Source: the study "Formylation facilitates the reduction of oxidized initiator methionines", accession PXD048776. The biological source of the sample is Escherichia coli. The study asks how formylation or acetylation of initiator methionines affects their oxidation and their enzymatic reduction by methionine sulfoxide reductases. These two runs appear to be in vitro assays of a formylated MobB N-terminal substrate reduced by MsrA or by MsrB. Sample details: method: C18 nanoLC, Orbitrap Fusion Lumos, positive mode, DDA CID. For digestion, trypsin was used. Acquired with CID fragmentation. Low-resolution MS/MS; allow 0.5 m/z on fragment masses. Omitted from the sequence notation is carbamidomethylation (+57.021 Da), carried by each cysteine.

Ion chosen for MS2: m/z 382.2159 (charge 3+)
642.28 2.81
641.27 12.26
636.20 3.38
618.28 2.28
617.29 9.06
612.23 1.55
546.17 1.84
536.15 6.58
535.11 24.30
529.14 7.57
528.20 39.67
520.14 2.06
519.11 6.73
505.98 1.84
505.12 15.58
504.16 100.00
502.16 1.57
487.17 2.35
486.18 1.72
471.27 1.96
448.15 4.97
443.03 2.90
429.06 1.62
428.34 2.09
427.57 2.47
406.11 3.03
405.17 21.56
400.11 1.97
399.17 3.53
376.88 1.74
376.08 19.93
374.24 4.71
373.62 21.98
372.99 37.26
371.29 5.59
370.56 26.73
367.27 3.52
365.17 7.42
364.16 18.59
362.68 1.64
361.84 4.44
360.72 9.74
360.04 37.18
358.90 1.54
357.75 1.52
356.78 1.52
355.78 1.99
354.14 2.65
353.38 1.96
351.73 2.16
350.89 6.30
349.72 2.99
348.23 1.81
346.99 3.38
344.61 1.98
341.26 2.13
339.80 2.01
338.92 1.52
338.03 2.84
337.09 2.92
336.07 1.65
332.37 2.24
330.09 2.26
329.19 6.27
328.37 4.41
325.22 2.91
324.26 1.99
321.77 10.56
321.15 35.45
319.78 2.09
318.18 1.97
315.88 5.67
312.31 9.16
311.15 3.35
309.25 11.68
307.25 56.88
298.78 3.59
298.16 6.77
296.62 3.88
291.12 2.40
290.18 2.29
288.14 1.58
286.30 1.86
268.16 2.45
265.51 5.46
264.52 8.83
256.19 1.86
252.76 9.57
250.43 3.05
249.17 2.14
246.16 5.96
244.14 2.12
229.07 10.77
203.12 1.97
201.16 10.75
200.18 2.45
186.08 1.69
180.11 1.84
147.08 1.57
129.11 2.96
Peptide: KAAQEIVNSGK [almost certain, 98%]
Modified residues: none; Chemical formula: C48H85N15O17; Explained intensity: 44%; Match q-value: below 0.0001; Protein match: ATP-dependent 6-phosphofructokinase isozyme 2 (pfkB, P06999); Location: 207-217; Observed mass: 1143.626 Da; Order not fixed by the main ion series: K1-Q4, S9-K11
Marked peaks: 252.76 = y5²⁺, 264.52 = b5²⁺, 291.12 = y3, 309.25 = y6²⁺, 312.31 = b6-H2O²⁺, 321.15 = b6²⁺, 370.56 = b7²⁺, 373.62 = y7²⁺, 399.17 = b4, 405.17 = y4, 406.11 = y4 M+1, 504.16 = y5, 505.12 = y5 M+1, 528.20 = b5, 529.14 = b5 M+1, 617.29 = y6, 618.28 = y6 M+1, 641.27 = b6, 642.28 = b6 M+1